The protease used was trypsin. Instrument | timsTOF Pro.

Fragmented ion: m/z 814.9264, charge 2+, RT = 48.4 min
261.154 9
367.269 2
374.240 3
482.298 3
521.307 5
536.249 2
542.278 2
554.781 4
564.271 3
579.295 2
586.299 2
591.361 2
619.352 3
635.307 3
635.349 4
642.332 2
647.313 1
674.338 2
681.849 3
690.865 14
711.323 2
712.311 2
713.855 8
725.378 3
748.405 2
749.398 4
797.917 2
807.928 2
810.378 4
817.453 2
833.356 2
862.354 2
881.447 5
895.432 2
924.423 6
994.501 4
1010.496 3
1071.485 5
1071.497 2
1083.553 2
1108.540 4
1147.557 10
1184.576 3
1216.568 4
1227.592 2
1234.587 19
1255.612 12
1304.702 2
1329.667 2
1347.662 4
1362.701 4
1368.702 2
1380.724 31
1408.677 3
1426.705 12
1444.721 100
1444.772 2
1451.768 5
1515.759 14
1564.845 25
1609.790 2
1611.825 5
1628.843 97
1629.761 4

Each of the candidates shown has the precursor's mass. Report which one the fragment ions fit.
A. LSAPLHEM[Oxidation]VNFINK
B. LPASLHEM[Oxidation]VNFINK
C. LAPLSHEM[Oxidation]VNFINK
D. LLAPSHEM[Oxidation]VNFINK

Choice C, LAPLSHEM[Oxidation]VNFINK.

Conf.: 99%
Labelled peaks: 261.154 y2 | 374.240 y3 | 482.298 b5 | 521.307 y4 | 554.781 b10^2 | 591.361 a6 | 619.352 b6 | 635.349 y5 | 674.338 y11^2 | 713.855 y12-H2O^2 | 748.405 b7 | 817.453 y7-CH4SO | 881.447 y7 | 895.432 b8 | 994.501 b9 | 1010.496 y8 | 1083.553 y9-CH4SO | 1108.540 b10 | 1147.557 y9 | 1216.568 y10-H2O | 1234.587 y10 | 1255.612 b11 | 1304.702 b12-CH4SO | 1329.667 y11-H2O | 1347.662 y11 | 1368.702 b12 | 1380.724 y12-CH4SO | 1426.705 y12-H2O | 1444.721 y12 | 1451.768 y13-CH4SO | 1515.759 y13 | 1628.843 p